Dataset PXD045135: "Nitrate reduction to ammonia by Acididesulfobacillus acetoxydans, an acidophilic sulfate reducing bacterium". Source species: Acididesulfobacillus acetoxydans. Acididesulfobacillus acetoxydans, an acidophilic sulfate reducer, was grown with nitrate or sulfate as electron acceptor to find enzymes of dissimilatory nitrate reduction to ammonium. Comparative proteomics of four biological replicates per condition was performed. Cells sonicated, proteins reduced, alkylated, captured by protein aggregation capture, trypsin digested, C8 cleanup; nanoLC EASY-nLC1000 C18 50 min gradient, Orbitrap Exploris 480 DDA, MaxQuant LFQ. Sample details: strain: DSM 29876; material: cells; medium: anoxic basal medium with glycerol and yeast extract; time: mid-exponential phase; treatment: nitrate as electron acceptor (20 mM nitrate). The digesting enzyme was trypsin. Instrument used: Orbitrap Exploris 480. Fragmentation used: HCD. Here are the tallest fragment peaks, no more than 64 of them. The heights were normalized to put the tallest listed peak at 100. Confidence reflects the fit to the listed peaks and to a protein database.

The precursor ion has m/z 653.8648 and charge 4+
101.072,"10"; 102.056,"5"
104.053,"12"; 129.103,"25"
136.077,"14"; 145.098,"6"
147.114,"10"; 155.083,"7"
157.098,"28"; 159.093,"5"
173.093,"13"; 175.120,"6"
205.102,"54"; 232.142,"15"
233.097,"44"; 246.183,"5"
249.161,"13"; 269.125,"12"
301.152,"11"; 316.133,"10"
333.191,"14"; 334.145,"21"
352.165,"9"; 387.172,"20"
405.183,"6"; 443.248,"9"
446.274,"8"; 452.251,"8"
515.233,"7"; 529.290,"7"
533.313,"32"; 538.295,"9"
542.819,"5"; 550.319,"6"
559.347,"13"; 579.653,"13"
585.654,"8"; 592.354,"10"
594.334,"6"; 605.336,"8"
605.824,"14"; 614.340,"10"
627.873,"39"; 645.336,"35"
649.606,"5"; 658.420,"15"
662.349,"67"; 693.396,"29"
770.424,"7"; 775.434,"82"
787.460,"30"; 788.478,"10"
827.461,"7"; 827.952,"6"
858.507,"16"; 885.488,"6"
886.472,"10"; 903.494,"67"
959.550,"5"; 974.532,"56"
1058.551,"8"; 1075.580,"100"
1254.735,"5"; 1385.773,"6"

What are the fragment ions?
147.114  y1
246.183  y2
559.347  y5
658.420  y6
787.460  y7
858.507  y8
959.550  y9
614.340  y12^2+
542.819  b10^2+
592.354  b11^2+
1254.735  b12
627.873  b12^2+
1385.773  b13
693.396  b13^2+
770.424  b15^2+
827.461  b16^2+
585.654  b17^3+
129.103  y1-18
605.336  y12-18^2+
605.824  y12-17^2+
974.532  y19-18^2+
249.161  a2
649.606  p-17^4+
269.125  internal PGN
101.072  Imm-Q
102.056  Imm-E
104.053  Imm-M
136.077  Imm-Y

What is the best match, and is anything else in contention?
YLKGQGRPLAVAMPGNTAEVAEIVK - 99%
Likely co-fragmented peptide: TMTAQLESLTGR/2 at m/z 654.34, with y1 175.120, y2 232.142, b2 233.097, y3 333.191, b3 334.145, b4 405.183, y4 446.274, y6 662.349, y7 775.434, y8 903.494, y10 1075.580